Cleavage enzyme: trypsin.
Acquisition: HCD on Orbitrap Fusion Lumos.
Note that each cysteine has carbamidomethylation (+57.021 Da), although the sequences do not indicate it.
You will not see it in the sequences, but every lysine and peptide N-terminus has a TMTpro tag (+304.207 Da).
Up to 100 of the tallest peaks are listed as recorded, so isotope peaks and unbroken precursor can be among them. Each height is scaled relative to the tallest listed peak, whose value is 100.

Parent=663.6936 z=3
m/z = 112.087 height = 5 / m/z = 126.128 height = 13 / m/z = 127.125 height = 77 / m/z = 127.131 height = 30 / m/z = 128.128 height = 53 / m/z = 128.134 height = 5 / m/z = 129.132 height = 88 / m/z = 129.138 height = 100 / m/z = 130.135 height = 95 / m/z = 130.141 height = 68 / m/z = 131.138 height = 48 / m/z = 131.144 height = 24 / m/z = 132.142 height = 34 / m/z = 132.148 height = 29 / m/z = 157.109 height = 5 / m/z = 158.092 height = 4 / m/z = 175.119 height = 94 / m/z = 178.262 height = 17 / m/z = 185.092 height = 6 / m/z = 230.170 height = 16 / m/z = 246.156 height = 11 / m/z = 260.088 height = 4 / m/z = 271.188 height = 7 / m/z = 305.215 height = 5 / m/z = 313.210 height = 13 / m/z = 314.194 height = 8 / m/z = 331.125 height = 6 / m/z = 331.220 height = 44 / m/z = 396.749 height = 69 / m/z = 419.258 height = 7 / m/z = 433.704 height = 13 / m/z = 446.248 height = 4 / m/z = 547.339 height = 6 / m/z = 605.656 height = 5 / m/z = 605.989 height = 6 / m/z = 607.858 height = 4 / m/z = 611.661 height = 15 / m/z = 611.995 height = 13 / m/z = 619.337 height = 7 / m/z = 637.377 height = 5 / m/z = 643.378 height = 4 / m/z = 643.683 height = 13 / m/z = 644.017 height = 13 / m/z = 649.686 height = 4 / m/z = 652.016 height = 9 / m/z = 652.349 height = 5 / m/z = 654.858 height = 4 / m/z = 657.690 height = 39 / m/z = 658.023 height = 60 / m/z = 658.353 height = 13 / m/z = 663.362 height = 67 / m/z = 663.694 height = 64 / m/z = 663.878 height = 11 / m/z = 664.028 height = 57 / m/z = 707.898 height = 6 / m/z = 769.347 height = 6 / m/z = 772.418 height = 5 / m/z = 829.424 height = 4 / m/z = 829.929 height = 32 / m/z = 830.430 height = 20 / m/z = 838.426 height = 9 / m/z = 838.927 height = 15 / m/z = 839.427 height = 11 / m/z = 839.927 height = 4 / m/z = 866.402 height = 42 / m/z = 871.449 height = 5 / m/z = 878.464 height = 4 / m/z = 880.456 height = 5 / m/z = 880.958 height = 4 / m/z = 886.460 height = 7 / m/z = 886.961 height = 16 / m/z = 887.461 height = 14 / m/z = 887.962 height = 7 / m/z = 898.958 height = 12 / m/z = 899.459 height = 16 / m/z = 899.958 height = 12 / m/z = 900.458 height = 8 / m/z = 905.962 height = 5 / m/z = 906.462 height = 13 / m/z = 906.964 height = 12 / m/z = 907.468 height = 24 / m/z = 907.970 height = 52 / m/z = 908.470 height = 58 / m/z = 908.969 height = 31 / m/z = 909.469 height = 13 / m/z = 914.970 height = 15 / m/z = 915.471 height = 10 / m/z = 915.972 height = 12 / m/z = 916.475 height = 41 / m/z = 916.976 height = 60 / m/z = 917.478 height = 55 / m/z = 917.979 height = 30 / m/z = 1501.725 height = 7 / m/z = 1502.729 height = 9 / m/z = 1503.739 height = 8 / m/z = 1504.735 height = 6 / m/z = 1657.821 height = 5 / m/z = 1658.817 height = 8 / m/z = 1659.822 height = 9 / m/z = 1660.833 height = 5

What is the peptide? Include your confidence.
NAEKYAEEDRR
Posterior probability: 99%
Could also be: none

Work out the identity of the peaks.
m/z 175.119: y(1)
m/z 331.220: y(2)
m/z 446.248: y(3)
m/z 419.258: b(1)
m/z 619.337: b(3)
m/z 607.858: b(5)²⁺
m/z 643.378: b(6)²⁺
m/z 707.898: b(7)²⁺
m/z 772.418: b(8)²⁺
m/z 829.929: b(9)²⁺
m/z 157.109: y(1)-H2O
m/z 158.092: y(1)-NH3
m/z 313.210: y(2)-H2O
m/z 314.194: y(2)-NH3
m/z 899.459: b(10)-NH3²⁺
m/z 657.690: prec-H2O³⁺
m/z 658.023: prec-NH3³⁺
m/z 663.694: prec³⁺
m/z 112.087: immonium R-NH3
m/z 305.215: cleaved tag
m/z 126.128: tag reporter
m/z 127.125: tag reporter
m/z 127.131: tag reporter
m/z 128.128: tag reporter
m/z 128.134: tag reporter
m/z 129.132: tag reporter
m/z 129.138: tag reporter
m/z 130.135: tag reporter
m/z 130.141: tag reporter
m/z 131.138: tag reporter
m/z 131.144: tag reporter
m/z 132.142: tag reporter
m/z 132.148: tag reporter
m/z 658.353: prec-NH3³⁺ iso1
m/z 664.028: prec³⁺ iso1
m/z 830.430: b(9)²⁺ iso1
m/z 899.958: b(10)-NH3²⁺ iso1
m/z 900.458: b(10)-NH3²⁺ iso2

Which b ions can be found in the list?
b1, b3, b5, b6, b7, b8 and b9.